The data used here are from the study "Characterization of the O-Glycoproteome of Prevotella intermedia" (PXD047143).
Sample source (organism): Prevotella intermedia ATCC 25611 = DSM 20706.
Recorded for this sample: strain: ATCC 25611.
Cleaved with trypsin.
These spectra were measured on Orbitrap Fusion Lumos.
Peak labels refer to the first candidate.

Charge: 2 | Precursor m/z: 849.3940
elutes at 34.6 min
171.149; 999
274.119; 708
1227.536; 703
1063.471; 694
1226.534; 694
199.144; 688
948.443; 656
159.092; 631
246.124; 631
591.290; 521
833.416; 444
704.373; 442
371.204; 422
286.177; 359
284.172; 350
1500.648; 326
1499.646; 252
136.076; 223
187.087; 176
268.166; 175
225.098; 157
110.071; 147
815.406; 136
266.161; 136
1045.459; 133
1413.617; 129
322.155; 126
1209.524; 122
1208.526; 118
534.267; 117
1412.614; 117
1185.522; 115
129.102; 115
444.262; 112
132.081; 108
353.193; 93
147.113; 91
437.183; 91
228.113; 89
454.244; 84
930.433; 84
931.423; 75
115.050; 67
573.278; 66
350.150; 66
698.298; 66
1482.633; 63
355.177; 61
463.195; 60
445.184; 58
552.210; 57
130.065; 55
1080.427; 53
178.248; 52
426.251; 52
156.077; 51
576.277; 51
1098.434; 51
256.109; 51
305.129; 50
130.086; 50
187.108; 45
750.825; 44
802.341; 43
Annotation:
147.113  y1 +K
284.172  y2 +H
371.204  y3 +S
534.267  y4 +Y
591.290  y5 +G
704.373  y6 +I
833.416  y7 +E
948.443  y8 +N[+0.9840]
1063.471  y9 +D
1226.534  y10 +Y
1412.614  y11 +W
1499.646  y12 +S
199.144  b2 +VV
286.177  b3 +S
129.102  y1-H2O
130.086  y1-NH3
266.161  y2-H2O
353.193  y3-H2O
573.278  y5-H2O
815.406  y7-H2O
930.433  y8-H2O
931.423  y8-NH3
1045.459  y9-H2O
1208.526  y10-H2O
698.298  y11-NH3 2+
268.166  b3-H2O
454.244  b4-H2O
171.149  a2
187.108  int VS
225.098  int SH
246.124  int SW-CO
256.109  int SW-H2O
274.119  int SW
322.155  int WY-CO
350.150  int WY
437.183  int SWY
445.184  int GYSH
552.210  int SWYD
110.071  imm H
136.076  imm Y
159.092  imm W
1209.524  y10-H2O 13C
1227.536  y10 13C
1413.617  y11 13C
1500.648  y12 13C
Match: VVSWYDN[+0.9840]EIGYSHK (firm, 99%)
Chemical formula: C78H108N18O25; Precursor error: +0.1 ppm; Backbone bonds with an ion: 12 of 13